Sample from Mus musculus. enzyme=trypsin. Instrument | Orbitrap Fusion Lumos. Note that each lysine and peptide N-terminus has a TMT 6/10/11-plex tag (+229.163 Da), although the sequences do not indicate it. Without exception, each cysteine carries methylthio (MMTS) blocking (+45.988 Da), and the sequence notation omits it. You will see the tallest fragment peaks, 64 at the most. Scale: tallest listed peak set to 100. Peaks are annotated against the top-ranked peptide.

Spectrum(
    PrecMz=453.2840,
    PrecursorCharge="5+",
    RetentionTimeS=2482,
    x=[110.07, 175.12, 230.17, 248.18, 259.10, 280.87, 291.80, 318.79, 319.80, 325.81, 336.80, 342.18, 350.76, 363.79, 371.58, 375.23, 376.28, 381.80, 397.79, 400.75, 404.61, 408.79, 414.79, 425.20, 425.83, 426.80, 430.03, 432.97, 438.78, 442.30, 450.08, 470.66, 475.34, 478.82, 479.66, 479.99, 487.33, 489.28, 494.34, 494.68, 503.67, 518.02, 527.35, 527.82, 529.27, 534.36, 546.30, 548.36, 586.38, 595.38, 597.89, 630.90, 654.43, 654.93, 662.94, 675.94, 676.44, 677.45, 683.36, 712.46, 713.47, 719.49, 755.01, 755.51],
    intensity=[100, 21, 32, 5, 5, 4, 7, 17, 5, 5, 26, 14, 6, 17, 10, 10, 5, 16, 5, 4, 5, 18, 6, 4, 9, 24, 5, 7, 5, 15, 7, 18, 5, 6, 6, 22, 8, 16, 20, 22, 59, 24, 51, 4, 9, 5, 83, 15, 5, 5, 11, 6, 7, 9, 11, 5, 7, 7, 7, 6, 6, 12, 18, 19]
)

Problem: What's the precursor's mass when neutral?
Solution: (m/z − 1.00728) × 5 = 2261.384 Da.

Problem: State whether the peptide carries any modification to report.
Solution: No, none to report.

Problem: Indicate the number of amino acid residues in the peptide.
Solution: 17 amino acid residues.

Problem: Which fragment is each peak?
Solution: 175.12 [y1 +R]; 375.23 [y3 +SL]; 489.28 [y4 +N]; 546.30 [y5 +G]; 683.36 [y6 +H]; 342.18 [y6++]; 350.76 [b2++ +IK]; 414.79 [b4++ +AG]; 478.82 [b5++ +Q]; 371.58 [b6+++ +R]; 404.61 [b7+++ +V]; 662.94 [b8++ +L]; 442.30 [b8+++]; 719.49 [b9++ +I]; 479.99 [b9+++]; 755.01 [b10++ +A]; 503.67 [b10+++]; 527.35 [b11+++ +A]; 529.27 [y5-NH3]; 548.36 [b6-NH3++]; 597.89 [b7-NH3++]; 654.43 [b8-NH3++]; 259.10 [int GNS]; 110.07 [immonium H]; 230.17 [tag ion]; 654.93 [b8-NH3++ isotope]; 755.51 [b10++ isotope]

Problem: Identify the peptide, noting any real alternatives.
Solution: IKAGQRVLIAAHGNSLR
Estimated confidence: 99%

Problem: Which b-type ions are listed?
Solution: b2, b4, b5, b6, b7, b8, b9, b10 and b11.